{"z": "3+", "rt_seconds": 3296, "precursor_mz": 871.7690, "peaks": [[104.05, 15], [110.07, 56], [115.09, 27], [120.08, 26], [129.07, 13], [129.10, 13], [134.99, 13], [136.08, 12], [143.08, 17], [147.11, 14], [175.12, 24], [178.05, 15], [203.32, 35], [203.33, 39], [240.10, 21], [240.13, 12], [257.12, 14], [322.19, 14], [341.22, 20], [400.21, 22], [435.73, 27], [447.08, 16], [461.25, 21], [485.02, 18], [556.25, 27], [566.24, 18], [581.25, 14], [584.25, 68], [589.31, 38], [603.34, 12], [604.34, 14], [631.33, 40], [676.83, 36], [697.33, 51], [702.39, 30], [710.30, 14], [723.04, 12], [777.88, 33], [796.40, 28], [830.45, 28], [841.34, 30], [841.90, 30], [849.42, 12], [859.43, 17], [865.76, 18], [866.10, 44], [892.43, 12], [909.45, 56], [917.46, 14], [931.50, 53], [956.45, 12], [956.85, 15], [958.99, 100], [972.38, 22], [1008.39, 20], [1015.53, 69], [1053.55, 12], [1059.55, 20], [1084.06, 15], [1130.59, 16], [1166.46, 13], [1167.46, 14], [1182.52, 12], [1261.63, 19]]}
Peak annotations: y1 +R at 175.12 | y4 +SQA at 461.25 | y5 +Q at 589.31 | y6 +L at 702.39 | y7 +Q at 830.45 | y8 +T at 931.50 | y9 +Q at 1059.55 | y10 +A at 1130.59 | y11 +M at 1261.63 | y16(2+) at 909.45 | y17(2+) +V at 958.99 | y18(2+) +L at 1015.53 | y19(2+) +H at 1084.06 | b5 at 584.25 | b6 +L at 697.33 | b7 +V at 796.40 | b9 +TR at 1053.55 | b12(2+) +PSD at 676.83 | b14(2+) +MA at 777.88 | b15(2+) +Q at 841.90 | b16(2+) +T at 892.43 | b17(2+) +Q at 956.45 | b5-H2O at 566.24 | a5 at 556.25 | prec-H2O(3+) at 865.76 | prec-NH3(3+) at 866.10 | imm M at 104.05 | imm H at 110.07 | imm F at 120.08
Top candidate: (pyro)-QFTSHLVTRPSDMAQTQLQSQAR, confident, 99%
Modified residues: cyclisation to pyroglutamate on the N-terminus
Formula: C110H177N35O37S
Mass error: +3.3 ppm
Intensity explained: 60%
Protein's organism: Homo sapiens
Neutral mass: 2612.285 Da
Order not shown by the fragments: Q1-S4, T8-R9, P10-D12, S20-A22

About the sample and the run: Source species: Homo sapiens. Experimental condition: strain: U2OS; material: cells; method: Q Exactive HF. Digestion was done with trypsin. The spectra were recorded with HCD fragmentation.